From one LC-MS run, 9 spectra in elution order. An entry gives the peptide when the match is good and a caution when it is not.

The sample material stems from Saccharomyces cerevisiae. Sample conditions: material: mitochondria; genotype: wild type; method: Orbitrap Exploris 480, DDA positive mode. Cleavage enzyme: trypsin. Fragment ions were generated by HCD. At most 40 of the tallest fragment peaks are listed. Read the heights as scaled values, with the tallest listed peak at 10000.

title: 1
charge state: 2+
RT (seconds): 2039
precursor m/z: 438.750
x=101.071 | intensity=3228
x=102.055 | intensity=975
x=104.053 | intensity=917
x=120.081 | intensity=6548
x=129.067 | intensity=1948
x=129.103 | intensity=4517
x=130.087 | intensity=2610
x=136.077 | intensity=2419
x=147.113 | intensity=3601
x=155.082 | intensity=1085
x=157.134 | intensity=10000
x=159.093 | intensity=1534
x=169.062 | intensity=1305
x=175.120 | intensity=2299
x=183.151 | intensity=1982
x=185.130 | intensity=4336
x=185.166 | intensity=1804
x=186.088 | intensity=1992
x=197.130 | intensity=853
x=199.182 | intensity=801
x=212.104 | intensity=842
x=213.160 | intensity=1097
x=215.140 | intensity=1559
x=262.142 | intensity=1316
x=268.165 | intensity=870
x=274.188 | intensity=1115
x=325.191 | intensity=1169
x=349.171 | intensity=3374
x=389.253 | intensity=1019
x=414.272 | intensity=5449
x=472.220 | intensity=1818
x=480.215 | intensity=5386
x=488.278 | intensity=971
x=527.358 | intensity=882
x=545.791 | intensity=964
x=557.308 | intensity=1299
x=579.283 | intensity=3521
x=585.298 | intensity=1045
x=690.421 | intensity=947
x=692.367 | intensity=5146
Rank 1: ALLVMSDK
How sure: 98%
Annotated peaks: imm. M at 104.053, y1-H2O at 129.103, y1-NH3 at 130.087, y1 at 147.113, a2 at 157.134, b2 at 185.130, internal-LV-CO at 185.166, internal-LV at 213.160, y2 at 262.142, y3 at 349.171, y4 at 480.215, y5 at 579.283, y6 at 692.367

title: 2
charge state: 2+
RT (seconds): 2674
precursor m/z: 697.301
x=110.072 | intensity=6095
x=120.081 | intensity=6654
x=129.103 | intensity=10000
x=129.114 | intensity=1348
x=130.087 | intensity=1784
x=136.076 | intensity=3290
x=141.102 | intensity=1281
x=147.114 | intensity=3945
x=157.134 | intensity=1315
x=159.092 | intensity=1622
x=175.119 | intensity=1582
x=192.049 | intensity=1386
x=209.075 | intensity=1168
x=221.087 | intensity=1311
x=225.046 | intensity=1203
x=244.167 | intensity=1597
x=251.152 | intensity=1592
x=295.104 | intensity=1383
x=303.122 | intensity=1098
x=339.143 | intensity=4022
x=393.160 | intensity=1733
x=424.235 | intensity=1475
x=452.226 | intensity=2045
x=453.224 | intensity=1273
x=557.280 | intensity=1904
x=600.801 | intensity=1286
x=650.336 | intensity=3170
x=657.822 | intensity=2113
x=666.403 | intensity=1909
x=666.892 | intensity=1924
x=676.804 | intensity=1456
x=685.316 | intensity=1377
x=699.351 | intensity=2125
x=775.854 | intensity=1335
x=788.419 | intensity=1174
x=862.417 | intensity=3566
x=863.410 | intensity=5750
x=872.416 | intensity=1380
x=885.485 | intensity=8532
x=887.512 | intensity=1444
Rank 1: unidentified

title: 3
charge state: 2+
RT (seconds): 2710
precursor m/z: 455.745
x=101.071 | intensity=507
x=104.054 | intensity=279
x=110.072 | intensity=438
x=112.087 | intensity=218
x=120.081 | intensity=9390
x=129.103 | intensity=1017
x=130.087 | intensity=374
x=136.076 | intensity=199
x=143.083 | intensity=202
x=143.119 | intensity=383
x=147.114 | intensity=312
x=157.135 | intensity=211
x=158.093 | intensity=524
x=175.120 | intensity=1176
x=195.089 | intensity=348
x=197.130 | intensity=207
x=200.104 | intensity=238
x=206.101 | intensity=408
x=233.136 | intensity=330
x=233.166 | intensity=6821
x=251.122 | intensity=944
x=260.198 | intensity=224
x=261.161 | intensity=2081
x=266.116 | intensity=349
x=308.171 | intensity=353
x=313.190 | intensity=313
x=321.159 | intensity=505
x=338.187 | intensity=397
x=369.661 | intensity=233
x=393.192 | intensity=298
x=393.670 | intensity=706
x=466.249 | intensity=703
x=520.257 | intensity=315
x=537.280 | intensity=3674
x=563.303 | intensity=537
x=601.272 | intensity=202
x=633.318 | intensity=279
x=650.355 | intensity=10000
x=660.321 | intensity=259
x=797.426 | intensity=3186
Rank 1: LFSGLSMR
How sure: 35%
Annotated peaks: imm. M at 104.054, imm. R-NH3 at 112.087, imm. F at 120.081, y1-NH3 at 158.093, y1 at 175.120, a2 at 233.166, b2 at 261.161, y3 at 393.192, y5 at 563.303

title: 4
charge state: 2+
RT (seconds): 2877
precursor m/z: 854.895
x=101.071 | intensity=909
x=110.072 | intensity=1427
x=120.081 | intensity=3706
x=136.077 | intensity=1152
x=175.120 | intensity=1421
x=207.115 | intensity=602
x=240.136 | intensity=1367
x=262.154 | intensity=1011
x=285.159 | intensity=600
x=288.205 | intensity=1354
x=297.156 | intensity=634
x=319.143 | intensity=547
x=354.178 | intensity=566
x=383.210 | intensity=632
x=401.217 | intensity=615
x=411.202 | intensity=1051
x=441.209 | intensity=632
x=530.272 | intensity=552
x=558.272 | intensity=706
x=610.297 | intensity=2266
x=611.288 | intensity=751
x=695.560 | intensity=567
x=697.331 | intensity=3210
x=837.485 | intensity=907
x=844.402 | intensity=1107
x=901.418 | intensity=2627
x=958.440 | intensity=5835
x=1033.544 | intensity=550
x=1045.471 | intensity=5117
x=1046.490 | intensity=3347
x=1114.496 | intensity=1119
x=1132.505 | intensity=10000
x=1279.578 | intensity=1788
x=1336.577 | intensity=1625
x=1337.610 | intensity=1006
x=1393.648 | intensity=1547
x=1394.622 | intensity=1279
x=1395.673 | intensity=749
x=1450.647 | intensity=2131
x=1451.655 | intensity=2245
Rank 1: no peptide assigned

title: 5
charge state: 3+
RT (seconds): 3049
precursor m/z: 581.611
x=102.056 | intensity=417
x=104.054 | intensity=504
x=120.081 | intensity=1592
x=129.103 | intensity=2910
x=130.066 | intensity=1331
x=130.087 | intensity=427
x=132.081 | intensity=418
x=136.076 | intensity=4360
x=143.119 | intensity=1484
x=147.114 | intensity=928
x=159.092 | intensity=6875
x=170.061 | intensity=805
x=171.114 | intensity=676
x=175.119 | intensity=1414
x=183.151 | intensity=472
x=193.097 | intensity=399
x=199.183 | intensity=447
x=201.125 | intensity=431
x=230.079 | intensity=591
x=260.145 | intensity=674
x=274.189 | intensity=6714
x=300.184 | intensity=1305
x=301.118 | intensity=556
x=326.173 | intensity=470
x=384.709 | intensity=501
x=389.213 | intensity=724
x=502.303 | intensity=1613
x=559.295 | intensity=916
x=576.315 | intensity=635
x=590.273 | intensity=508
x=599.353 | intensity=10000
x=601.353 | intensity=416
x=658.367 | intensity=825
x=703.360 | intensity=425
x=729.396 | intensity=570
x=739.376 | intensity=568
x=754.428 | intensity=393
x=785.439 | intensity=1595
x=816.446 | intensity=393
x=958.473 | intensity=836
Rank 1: GIYGEEDYILHYDR
How sure: 70%
Annotated peaks: imm. E at 102.056, imm. Y at 136.076, a2 at 143.119, b2 at 171.114, y1 at 175.119, y4 at 590.273, y5 at 703.360, y6 at 816.446

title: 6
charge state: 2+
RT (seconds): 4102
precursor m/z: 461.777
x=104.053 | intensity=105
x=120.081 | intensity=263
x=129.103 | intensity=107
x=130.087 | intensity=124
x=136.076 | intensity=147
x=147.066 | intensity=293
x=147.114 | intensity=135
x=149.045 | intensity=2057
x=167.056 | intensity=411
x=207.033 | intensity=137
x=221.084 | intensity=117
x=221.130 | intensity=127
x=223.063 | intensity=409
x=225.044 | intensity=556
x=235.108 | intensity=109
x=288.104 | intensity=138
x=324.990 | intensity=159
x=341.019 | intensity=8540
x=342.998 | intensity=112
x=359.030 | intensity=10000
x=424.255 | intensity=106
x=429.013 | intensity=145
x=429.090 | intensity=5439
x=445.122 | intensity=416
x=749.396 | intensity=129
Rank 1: not identified

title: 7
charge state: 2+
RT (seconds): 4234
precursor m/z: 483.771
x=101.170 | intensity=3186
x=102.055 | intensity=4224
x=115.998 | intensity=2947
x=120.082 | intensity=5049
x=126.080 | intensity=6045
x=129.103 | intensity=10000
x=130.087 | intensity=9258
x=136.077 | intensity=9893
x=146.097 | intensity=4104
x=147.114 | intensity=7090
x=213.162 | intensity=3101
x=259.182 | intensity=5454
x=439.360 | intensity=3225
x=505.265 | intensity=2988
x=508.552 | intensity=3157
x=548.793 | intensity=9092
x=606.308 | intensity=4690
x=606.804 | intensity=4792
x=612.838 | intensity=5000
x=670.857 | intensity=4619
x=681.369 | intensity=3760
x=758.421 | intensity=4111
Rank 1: not identified

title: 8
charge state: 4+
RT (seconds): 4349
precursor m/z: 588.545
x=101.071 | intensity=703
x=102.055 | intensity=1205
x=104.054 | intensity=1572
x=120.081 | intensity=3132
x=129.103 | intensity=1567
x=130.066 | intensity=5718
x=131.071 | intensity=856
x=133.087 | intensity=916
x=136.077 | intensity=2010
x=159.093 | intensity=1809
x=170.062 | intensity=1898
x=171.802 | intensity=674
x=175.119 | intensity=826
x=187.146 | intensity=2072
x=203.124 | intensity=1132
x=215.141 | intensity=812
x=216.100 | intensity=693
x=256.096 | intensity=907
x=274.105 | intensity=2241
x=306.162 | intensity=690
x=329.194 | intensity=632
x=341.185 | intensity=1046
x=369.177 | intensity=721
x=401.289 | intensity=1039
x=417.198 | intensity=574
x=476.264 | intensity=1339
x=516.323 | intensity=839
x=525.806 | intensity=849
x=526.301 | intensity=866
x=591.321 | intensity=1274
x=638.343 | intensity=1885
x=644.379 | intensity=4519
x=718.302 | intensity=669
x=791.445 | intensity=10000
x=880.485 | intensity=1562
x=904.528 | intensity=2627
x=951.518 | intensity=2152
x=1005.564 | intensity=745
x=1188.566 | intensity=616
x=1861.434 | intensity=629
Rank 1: WFTLFENTMMVAGGKPHWAK
How sure: 90%
Annotated peaks: imm. E at 102.055, imm. M at 104.054, imm. F at 120.081, y1-H2O at 129.103, imm. W at 159.093, a2 at 306.162, b3-H2O at 417.198, y9²⁺ at 476.264, y10²⁺ at 525.806, y11²⁺ at 591.321, y5 at 638.343, y8 at 880.485, y9 at 951.518
Probable second peptide in the scan: GDTLFQDLIR [z=2] - y1 at 175.119, b3 at 274.105, y3 at 401.289, y5 at 644.379, y6 at 791.445, y7 at 904.528

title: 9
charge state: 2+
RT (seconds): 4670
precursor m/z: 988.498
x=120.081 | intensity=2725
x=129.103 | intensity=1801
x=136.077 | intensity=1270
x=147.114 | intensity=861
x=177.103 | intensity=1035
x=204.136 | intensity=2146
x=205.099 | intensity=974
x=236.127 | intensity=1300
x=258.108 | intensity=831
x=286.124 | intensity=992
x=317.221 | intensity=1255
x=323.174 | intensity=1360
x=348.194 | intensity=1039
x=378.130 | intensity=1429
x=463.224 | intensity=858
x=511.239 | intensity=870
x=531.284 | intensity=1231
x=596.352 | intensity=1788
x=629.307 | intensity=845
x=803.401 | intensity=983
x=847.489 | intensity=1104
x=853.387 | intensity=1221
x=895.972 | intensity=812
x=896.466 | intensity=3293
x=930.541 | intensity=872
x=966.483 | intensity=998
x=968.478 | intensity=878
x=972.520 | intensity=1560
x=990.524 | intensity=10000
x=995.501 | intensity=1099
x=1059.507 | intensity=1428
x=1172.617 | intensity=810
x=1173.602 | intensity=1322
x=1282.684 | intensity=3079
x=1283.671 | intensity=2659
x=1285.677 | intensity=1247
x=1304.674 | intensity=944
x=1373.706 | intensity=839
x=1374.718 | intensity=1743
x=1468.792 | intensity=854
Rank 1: no reliable match